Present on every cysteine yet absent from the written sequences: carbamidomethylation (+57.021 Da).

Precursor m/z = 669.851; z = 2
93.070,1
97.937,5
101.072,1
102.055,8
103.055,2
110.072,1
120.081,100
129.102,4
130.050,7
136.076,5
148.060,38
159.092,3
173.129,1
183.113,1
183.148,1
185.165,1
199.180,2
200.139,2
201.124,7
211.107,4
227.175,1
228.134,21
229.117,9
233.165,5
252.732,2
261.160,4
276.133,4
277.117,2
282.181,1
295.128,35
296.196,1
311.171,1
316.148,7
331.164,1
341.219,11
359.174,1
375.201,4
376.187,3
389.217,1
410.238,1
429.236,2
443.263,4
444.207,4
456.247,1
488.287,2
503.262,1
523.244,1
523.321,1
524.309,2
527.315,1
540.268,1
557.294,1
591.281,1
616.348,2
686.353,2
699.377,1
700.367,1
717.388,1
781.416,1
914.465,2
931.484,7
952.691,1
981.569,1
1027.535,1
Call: LNLFQTVDLFE, 99%
Modified residues: none
Cleavages seen: 9 of 10
Observed mass: 1337.687 Da
Ions assigned: imm Q 101.072 | imm E 102.055 | imm F 120.081 | y_1-H2O 130.050 | y_1 148.060 | TV-CO internal 173.129 | TV-H2O internal 183.113 | a_2 200.139 | TV internal 201.124 | b_2-NH3 211.107 | b_2 228.134 | DL internal 229.117 | LF-CO internal 233.165 | LF internal 261.160 | FQ internal 276.133 | y_2-H2O 277.117 | y_2 295.128 | TVD internal 316.148 | b_3 341.219 | NLF internal 375.201 | DLF internal 376.187 | LFQ internal 389.217 | TVDL internal 429.236 | QTVD internal 444.207 | b_4 488.287 | NLFQ internal 503.262 | y_4 523.244 | b_5 616.348 | b_6-H2O 699.377 | b_6-NH3 700.367 | b_6 717.388 | b_8-NH3 914.465 | b_8 931.484

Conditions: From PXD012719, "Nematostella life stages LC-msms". The sample was obtained from Nematostella vectensis. Proteins were digested with trypsin. Mass spectrometer Q Exactive, fragmentation HCD.